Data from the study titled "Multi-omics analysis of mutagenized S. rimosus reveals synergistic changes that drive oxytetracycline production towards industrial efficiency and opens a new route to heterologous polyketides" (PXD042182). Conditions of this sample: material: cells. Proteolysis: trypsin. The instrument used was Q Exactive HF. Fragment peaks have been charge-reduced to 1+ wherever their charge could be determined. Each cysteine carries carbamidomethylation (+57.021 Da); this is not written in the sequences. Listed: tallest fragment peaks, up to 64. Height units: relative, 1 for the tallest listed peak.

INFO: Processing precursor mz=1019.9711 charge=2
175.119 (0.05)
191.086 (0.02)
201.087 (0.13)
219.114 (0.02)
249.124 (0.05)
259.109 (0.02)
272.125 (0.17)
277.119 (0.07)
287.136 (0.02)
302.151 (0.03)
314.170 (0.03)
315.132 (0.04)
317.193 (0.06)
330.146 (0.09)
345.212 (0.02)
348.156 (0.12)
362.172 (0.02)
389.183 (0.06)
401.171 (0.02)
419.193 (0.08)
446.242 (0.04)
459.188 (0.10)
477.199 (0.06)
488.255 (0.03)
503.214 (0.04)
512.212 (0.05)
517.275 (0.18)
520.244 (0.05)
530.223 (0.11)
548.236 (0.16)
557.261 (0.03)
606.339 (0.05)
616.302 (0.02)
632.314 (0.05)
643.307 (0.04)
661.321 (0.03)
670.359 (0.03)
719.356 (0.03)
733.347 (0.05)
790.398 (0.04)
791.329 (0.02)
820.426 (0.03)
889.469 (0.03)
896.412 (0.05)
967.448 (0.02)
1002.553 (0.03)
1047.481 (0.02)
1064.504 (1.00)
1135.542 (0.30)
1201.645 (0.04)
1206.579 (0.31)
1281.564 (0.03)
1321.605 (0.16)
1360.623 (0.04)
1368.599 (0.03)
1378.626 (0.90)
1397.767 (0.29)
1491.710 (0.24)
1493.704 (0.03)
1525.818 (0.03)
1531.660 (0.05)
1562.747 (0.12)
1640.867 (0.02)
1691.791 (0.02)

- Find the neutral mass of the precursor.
  Multiplying (m/z − 1.00728) by 2 gives a neutral mass of 2037.928 Da.

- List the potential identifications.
  EFAEAIGDAAPAYTDAEAAR
ID confidence: 99%

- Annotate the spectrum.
  y1 175.119, y3 317.193, y4 446.242, y5 517.275, y7 733.347, y8 896.412, y9 967.448, y10 1064.504, y11 1135.542, y12 1206.579, y13 1321.605, y14 1378.626, y15 1491.710, y16 1562.747, y17 1691.791, b2 277.119, b3 348.156, b4 477.199, b5 548.236, b6 661.321, y10-17 1047.481, y14-18 1360.623, b2-18 259.109, b3-18 330.146, b4-18 459.188, b5-18 530.223, b6-18 643.307, a2 249.124, a5 520.244, AE internal 201.087, FA internal 219.114, AEA internal 272.125, EAI internal 314.170, GDAA internal 315.132, FAEA internal 419.193

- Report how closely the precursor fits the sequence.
  m/z (calc) = 1019.9713; error = -0.2 ppm.